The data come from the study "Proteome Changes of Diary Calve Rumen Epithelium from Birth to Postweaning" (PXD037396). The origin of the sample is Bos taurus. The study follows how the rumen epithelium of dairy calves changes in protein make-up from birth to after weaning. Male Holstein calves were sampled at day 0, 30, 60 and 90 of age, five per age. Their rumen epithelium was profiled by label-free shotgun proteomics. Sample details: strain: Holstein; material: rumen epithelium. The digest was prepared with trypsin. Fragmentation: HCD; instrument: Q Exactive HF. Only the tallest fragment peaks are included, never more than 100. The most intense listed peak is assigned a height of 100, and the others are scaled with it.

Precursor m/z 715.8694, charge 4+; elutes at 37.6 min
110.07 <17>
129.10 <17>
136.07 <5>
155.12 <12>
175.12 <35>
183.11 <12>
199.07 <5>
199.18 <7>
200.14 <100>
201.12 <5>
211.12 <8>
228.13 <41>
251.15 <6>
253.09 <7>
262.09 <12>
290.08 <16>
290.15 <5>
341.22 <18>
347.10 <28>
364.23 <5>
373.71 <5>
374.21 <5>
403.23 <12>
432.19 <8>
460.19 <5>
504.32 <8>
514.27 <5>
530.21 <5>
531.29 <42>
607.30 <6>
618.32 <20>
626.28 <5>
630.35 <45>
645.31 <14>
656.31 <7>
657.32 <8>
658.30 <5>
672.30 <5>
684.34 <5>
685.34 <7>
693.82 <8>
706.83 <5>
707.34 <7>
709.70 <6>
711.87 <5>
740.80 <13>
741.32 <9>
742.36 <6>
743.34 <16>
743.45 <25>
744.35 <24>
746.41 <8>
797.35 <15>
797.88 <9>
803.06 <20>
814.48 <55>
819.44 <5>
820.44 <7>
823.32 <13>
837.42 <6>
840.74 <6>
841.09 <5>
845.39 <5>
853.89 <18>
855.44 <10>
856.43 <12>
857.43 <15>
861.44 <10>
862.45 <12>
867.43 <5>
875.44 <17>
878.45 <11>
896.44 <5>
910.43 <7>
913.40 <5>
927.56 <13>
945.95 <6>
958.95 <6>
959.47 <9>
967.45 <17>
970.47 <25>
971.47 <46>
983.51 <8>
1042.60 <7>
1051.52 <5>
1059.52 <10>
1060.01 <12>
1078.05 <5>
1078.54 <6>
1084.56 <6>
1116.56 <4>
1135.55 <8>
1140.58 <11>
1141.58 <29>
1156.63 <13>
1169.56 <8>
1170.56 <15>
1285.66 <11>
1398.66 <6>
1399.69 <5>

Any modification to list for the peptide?
No.

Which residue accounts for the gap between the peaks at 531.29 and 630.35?
That is a gap of 99.06, so it matches valine (V) (residue mass 99.07).

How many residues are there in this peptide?
A total of 24 residues.

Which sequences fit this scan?
  NILIHDNYKPETHENDIALVQLDR	0.99

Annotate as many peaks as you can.
175.12 is y1, 290.15 is y2, 403.23 is y3, 531.29 is y4, 630.35 is y5, 743.45 is y6, 814.48 is y7, 927.56 is y8, 1042.60 is y9, 1156.63 is y10, 1285.66 is y11, 711.87 is y12++, 875.44 is y15++, 1078.05 is y18++, 1135.55 is y19++, 803.06 is y20+++, 840.74 is y21+++, 878.45 is y22+++, 228.13 is b2, 341.22 is b3, 820.44 is b7, 983.51 is b8, 967.45 is b16++, 645.31 is b16+++, 1059.52 is b18++, 514.27 is y4-NH3, 958.95 is b16-NH3++, 200.14 is a2, 251.15 is int IH, 253.09 is int HD, 364.23 is int LIH, 110.07 is imm H, 136.07 is imm Y
Likely also present: C(cam)EGINISGNFYR/2 at m/z 715.33, with 290.08 is b2, 347.10 is b3, 460.19 is b4, 656.31 is y5, 856.43 is y7, 970.47 is y8, 1140.58 is y10